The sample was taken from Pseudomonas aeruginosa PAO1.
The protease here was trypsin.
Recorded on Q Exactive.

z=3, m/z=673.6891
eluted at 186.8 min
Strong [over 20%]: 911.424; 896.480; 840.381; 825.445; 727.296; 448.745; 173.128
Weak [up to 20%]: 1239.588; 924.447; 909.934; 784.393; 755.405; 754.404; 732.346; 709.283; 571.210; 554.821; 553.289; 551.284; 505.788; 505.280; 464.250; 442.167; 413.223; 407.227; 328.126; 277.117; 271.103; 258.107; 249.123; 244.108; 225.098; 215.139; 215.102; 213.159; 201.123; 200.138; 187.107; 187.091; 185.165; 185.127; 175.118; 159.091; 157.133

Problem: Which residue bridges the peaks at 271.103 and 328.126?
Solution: Observed difference: 57.023. Matching residue: glycine (G). Residue mass: 57.021.

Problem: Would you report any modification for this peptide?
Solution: None.

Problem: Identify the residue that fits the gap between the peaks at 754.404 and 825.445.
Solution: The gap amounts to 71.041; the matching residue is alanine (A) at residue mass 71.037.

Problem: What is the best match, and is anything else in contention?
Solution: IAEQVAAAAALVALGVENGHD
Chance of being right: 0.99

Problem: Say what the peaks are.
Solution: 271.103 is y2 +HD, 328.126 is y3 +G, 442.167 is y4 +N, 571.210 is y5 +E, 727.296 is y7 +GV, 840.381 is y8 +L, 911.424 is y9 +A, 185.127 is b2 +IA, 754.404 is b8, 825.445 is b9 +A, 896.480 is b10 +A, 709.283 is y7-H2O, 553.289 is y11-H2O++, 157.133 is a2
Likely co-fragmented peptide: TVGWISHWQEMLSGPYK, 3+, precursor 673.67. Ions: 201.123 is b2, 407.227 is y3, 464.250 is y4, 551.284 is y5, 924.447 is y8